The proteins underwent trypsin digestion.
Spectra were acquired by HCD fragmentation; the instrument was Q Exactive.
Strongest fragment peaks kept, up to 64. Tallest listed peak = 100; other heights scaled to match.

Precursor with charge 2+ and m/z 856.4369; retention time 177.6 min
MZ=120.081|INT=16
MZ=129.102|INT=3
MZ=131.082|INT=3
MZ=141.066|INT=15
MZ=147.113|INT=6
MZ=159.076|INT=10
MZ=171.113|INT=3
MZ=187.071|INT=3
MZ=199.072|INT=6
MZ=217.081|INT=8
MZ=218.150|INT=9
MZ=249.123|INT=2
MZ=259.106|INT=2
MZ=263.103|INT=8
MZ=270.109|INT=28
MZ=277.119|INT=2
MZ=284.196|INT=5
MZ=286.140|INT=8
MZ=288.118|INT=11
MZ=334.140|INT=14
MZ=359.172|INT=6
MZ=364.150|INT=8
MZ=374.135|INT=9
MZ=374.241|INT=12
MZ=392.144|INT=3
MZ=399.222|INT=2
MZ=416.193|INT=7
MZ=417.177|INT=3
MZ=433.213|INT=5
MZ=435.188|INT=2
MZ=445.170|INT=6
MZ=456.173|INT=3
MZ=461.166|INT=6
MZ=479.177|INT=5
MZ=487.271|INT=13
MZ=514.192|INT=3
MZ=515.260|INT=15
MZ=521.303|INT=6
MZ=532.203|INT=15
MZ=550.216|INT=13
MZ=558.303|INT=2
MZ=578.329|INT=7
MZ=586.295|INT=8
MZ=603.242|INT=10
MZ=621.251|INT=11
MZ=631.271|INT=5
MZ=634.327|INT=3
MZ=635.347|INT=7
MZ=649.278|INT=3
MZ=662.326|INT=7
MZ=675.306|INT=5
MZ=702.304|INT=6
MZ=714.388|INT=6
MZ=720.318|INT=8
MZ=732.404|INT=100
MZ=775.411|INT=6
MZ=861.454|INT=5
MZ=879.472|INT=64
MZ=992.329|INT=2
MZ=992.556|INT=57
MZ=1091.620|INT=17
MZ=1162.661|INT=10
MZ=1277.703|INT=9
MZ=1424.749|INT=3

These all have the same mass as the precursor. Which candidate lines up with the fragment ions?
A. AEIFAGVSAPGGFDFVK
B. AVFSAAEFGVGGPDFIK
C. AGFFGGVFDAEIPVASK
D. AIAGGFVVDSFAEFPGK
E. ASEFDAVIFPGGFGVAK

E

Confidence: 99%
Assigned peaks: 732.404: y8; 879.472: y9; 992.556: y10; 270.109: b3-18; 1091.620: y11; 120.081: imm(F); 532.203: b5-18; 141.066: b2-18; 515.260: internal-PGGFGV; 334.140: internal-FDA; 550.216: b5; 374.241: y4; 621.251: b6; 288.118: b3; 603.242: b6-18; 1162.661: y12; 159.076: b2; 374.135: internal-EFD-18; 1277.703: y13; 218.150: y2; 364.150: internal-SEF; 263.103: internal-FD; 720.318: b7; 286.140: internal-DAV; 217.081: internal-SE; 578.329: y6; 635.347: y7; 416.193: internal-PGGFG; 199.072: internal-SE-18; 702.304: b7-18; 359.172: internal-FPGG; 521.303: y5; 147.113: y1; 479.177: internal-SEFD; 284.196: internal-AVI; 131.082: a2; 392.144: internal-EFD; 129.102: y1-18; 171.113: internal-AV; 187.071: internal-DA; 417.177: b4-18; 1424.749: y14; 399.222: internal-DAVI; 259.106: internal-EF-18; 277.119: internal-EF; 249.123: internal-EF-28; 435.188: b4